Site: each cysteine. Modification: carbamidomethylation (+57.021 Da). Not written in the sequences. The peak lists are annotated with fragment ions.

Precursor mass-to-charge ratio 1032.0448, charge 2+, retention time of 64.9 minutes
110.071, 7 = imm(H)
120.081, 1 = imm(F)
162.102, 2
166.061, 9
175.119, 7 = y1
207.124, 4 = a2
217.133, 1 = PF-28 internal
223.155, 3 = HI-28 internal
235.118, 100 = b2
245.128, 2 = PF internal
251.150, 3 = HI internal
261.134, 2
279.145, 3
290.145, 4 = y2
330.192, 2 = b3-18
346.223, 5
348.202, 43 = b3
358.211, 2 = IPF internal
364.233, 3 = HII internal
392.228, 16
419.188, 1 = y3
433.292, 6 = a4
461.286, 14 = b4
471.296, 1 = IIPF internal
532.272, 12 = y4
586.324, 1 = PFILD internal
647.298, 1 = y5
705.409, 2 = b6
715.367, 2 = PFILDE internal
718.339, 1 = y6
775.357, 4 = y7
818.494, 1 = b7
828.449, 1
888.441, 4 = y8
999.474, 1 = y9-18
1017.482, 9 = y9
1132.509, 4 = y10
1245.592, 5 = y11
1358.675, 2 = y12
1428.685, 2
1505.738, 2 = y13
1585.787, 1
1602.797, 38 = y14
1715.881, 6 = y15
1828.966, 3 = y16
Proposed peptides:
- PHIIPFILDEIGADIEDR | 99%
PTMs: none | Elemental formula: C94H147N23O29 | Calculated monoisotopic mass: 2062.0735 Da | Precursor mass error: +0.7 ppm | Bonds covered: 16 of 17 | Precursor neutral mass: 2062.075 Da | Stretches of unproven order: P1-H2

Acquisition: The specimen is from Homo sapiens. Enzyme used for proteolysis: trypsin. Fragmented by HCD.